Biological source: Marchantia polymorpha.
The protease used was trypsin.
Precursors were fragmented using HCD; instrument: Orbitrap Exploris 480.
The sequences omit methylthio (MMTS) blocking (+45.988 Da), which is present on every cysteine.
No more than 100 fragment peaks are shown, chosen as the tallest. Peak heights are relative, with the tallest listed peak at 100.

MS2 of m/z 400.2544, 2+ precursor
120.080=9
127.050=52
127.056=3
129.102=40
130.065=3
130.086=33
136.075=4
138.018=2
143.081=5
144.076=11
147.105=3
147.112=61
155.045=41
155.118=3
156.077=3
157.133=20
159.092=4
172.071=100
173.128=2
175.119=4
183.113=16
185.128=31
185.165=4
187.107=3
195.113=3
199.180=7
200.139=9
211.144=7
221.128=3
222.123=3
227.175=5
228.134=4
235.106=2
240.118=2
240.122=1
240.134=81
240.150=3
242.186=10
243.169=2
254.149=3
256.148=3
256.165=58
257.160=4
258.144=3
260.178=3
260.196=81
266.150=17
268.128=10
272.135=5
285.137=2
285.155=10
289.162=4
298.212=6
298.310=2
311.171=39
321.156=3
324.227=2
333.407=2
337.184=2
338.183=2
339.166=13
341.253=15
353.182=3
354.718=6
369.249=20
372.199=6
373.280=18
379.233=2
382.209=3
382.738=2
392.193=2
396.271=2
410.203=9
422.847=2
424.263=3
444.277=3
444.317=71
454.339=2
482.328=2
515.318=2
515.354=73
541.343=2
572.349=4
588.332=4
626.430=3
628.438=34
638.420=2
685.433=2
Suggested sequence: GNLAAILK 99%
PTMs: none
Chemical formula: C36H66N10O10
Calculated mass: 798.4963 Da
Mass error: -2.6 ppm
Order not shown by the fragments: G1-N2
Matched peaks: 129.102 = y1-H2O; 130.086 = y1-NH3; 143.081 = internal AA; 144.076 = a2; 147.112 = y1; 155.045 = b2-NH3; 157.133 = internal LA-CO; 172.071 = b2; 185.128 = internal LA; 199.180 = internal IL-CO; 200.139 = internal NL-CO; 227.175 = internal IL; 228.134 = internal NL; 242.186 = y2-H2O; 243.169 = y2-NH3; 256.165 = internal LAA; 257.160 = a3; 260.196 = y2; 268.128 = b3-NH3; 285.155 = b3; 298.212 = internal AIL; 338.183 = b4-H2O; 339.166 = b4-NH3; 369.249 = internal LAAI; 373.280 = y3; 410.203 = b5-NH3; 444.317 = y4; 515.354 = y5; 628.438 = y6